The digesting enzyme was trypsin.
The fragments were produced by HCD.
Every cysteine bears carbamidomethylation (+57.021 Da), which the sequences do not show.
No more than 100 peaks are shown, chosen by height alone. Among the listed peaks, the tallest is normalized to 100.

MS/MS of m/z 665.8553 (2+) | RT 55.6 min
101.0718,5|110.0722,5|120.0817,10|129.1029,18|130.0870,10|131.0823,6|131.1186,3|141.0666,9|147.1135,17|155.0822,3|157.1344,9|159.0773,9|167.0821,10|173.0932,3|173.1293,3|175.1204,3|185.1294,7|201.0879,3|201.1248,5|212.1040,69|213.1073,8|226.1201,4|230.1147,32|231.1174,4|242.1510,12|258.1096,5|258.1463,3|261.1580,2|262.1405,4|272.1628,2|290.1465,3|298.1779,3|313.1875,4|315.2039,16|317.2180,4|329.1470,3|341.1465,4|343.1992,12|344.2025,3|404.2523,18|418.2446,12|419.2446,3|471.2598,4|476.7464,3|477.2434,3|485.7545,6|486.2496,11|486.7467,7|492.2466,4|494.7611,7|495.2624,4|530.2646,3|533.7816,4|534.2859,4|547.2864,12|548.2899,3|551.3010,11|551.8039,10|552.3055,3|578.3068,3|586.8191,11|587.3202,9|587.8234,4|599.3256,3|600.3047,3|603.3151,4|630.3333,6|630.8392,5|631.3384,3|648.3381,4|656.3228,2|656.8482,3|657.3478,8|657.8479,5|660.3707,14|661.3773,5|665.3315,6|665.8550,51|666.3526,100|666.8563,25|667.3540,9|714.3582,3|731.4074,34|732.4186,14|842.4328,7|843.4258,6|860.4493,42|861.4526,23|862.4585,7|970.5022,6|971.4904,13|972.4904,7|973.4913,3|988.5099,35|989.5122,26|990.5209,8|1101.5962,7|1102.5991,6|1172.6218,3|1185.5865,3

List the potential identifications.
ASALQEALERDK - 0.99

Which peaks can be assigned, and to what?
212.1040 b3-H2O
665.8550 parent^2
860.4493 y7
988.5099 y8
731.4074 y6
230.1147 b3
989.5122 y8+i
861.4526 y7+i
129.1029 y1-H2O
147.1135 y1
315.2039 a4
660.3707 y5
971.4904 y8-NH3
547.2864 y4
418.2446 y3
242.1510 internal LQ
343.1992 b4
486.2496 y8-NH3^2
551.3010 y9^2
586.8191 y10^2
551.8039 y9^2+i
130.0870 y1-NH3
587.3202 y10^2+i
159.0773 b2
157.1344 internal AL-CO
141.0666 b2-H2O
213.1073 b3-H2O+i
657.3478 parent-NH3^2
990.5209 y8+2i
494.7611 y8^2
185.1294 internal AL
842.4328 y7-H2O
972.4904 y8-NH3+i
1101.5962 y9
486.7467 y8-NH3^2+i
862.4585 y7+2i
485.7545 y8-H2O^2
843.4258 y7-NH3
970.5022 y8-H2O
1102.5991 y9+i
630.3333 y11^2
131.0823 a2
657.8479 parent-NH3^2+i
661.3773 y5+i
630.8392 y11^2+i
101.0718 Imm-Q
258.1096 internal QE
313.1875 internal ALQ
495.2624 y8^2+i
231.1174 b3+i
262.1405 y2
587.8234 y10^2+2i
471.2598 b5
656.8482 parent-H2O^2
548.2899 y4+i
552.3055 y9^2+2i
1172.6218 y10
419.2446 y3+i
631.3384 y11^2+2i
329.1470 internal QEA
578.3068 y10-NH3^2
600.3047 b6
201.0879 internal EA
173.0932 internal EA-CO
973.4913 y8-NH3+2i
344.2025 b4+i
530.2646 y4-NH3
272.1628 internal SAL

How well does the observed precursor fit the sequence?
Theoretical m/z = 665.8517, thus error = +5.4 ppm.

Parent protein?
Aromatic-L-amino-acid decarboxylase (DDC, P20711), residues 219 to 230.

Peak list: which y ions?
y1, y2, y3, y4, y5, y6, y7, y8, y9, y10 and y11.

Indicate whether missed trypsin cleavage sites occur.
Uncut after R10; total 1.